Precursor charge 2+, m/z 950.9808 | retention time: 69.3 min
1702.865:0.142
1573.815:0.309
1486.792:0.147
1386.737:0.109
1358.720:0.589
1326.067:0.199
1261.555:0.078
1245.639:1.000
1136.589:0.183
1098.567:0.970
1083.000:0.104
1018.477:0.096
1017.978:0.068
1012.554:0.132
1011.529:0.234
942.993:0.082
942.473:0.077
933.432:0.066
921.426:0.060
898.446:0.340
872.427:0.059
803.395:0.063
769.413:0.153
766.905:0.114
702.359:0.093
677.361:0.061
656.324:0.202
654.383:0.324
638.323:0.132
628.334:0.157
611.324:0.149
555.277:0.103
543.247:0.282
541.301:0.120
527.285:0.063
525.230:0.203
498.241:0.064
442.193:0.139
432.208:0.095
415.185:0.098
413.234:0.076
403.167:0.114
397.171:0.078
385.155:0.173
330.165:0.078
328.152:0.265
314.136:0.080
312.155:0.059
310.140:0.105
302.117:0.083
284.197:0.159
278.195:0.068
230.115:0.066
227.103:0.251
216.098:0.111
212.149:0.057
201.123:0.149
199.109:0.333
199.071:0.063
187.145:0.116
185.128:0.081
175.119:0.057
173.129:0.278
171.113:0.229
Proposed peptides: {"TPESQLFSIEDIQEVR(+10.01)": 0.99}
Calculated mass: 1899.9453 Da
Precursor error: +0.9 ppm
Organism: Homo sapiens
Fragment matches: 185.128 = y1; 284.197 = y2; 413.234 = y3; 541.301 = y4; 654.383 = y5; 769.413 = y6; 898.446 = y7; 1011.529 = y8; 1098.567 = y9; 1245.639 = y10; 1358.720 = y11; 1486.792 = y12; 1573.815 = y13; 1702.865 = y14; 199.109 = b2; 328.152 = b3; 415.185 = b4; 543.247 = b5; 656.324 = b6; 803.395 = b7; 310.140 = b3-18; 397.171 = b4-18; 525.230 = b5-18; 638.323 = b6-18; 872.427 = b8-18; 171.113 = a2; 628.334 = a6; 942.473 = p-17^2+; 173.129 = int SI-28; 201.123 = int SI; 216.098 = int SQ; 227.103 = int PE; 312.155 = int SIE-18; 314.136 = int PES; 330.165 = int SIE; 442.193 = int PESQ; 555.277 = int PESQL

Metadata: Species of origin: Homo sapiens. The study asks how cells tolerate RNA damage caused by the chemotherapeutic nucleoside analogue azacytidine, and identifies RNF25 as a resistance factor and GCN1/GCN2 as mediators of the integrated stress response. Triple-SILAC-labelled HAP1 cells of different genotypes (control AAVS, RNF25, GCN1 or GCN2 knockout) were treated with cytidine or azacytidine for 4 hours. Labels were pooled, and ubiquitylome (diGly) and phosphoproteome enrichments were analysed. Experimental condition: strain: HAP1; material: cells; dose: 5 µM; time: 4 hours; extract: diGly (ubiquitin remnant) peptide enrichment. The sample was digested using trypsin. Which instrument and fragmentation? Q Exactive Plus and HCD.